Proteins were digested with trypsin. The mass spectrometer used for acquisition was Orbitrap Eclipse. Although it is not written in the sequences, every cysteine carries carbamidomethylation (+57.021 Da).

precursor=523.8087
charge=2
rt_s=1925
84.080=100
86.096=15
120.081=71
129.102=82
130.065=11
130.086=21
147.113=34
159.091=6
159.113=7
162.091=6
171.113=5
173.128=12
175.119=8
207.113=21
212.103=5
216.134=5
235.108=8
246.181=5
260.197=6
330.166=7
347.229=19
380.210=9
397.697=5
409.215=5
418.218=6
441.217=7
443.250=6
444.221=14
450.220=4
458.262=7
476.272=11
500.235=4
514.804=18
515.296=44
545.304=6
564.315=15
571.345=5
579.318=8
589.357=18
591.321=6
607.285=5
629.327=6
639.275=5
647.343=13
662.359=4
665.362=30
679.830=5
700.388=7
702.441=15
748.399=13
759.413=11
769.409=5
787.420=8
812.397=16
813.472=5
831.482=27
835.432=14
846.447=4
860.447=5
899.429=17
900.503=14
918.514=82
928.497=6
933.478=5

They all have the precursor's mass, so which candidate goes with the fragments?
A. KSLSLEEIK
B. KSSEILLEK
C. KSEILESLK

C

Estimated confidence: 99%
Peak labels:
mz,ion
84.080,immonium K-NH3
86.096,immonium L/I
129.102,y1-H2O
130.086,y1-NH3
147.113,y1
216.134,b2
260.197,y2
330.166,int(SEI)
347.229,y3
443.250,int(SEIL)
458.262,b4
476.272,y4
514.804,precursor-H2O 2+
515.296,precursor-NH3 2+
571.345,b5
589.357,y5
700.388,b6
702.441,y6
769.409,b7-H2O
787.420,b7
813.472,y7-H2O
831.482,y7
900.503,b8
918.514,y8
Another precursor seems to contribute: FSM(+15.99)TGNFVK/2 at m/z 523.75, with b2 235.108, y2 246.181, y5 564.315, y6 665.362, y7 812.397, y8 899.429